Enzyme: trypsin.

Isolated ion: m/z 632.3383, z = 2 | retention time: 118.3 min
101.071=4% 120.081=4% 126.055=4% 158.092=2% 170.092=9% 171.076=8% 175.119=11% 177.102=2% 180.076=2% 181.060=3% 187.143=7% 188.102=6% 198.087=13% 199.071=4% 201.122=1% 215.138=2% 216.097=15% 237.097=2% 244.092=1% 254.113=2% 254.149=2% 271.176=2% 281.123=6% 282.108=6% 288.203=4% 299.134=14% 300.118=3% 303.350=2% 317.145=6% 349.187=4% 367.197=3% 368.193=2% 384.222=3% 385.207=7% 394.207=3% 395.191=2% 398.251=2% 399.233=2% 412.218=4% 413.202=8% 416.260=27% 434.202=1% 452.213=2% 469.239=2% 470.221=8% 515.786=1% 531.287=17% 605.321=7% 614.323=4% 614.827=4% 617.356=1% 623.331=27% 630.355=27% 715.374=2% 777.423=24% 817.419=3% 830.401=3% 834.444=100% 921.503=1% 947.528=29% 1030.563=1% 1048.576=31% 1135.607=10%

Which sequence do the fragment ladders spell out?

Given a precursor m/z of 632.3383 and a charge of 2+, the neutral mass equals 1262.662 Da.

Start at 19.018 (water plus a proton) and follow the y series from the C-terminus:
y1 175.119: +156.101 = R
y2 288.203: +113.084 = L/I
y3 416.260: +128.057 = Q
y4 531.287: +115.027 = D
y5 630.355: +99.068 = V
y6 777.423: +147.068 = F
y7 834.444: +57.021 = G
y8 947.528: +113.084 = L/I
y9 1048.576: +101.048 = T
y10 1135.607: +87.031 = S
Difference between MH+ and the last y ion: 128.06 = Q

The b series goes from the N-terminus, and its starting value is a proton (1.007):
b2 216.097: +215.090 = a gap, perhaps N + T, or Q + S
b3 317.145: +101.048 = T

Record: peptide QSTLGFVDQLR, matched; mass 1262.662 Da, calculated. The mass differences alone cannot distinguish L from I.

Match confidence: very strong
Assignments: 101.071 = a1, 120.081 = immonium F, 158.092 = y1-NH3, 175.119 = y1, 187.143 = int(TL-CO), 188.102 = a2, 198.087 = b2-H2O, 199.071 = b2-NH3, 215.138 = int(TL), 216.097 = b2, 244.092 = int(DQ), 271.176 = y2-NH3, 288.203 = y2, 299.134 = b3-H2O, 300.118 = b3-NH3, 317.145 = b3, 398.251 = y3-H2O, 399.233 = y3-NH3, 412.218 = b4-H2O, 413.202 = b4-NH3, 416.260 = y3, 469.239 = b5-H2O, 470.221 = b5-NH3, 515.786 = y9-H2O 2+, 531.287 = y4, 623.331 = precursor-H2O 2+, 630.355 = y5, 715.374 = b7-H2O, 777.423 = y6, 817.419 = y7-NH3, 830.401 = b8-H2O, 834.444 = y7, 947.528 = y8, 1030.563 = y9-H2O, 1048.576 = y9, 1135.607 = y10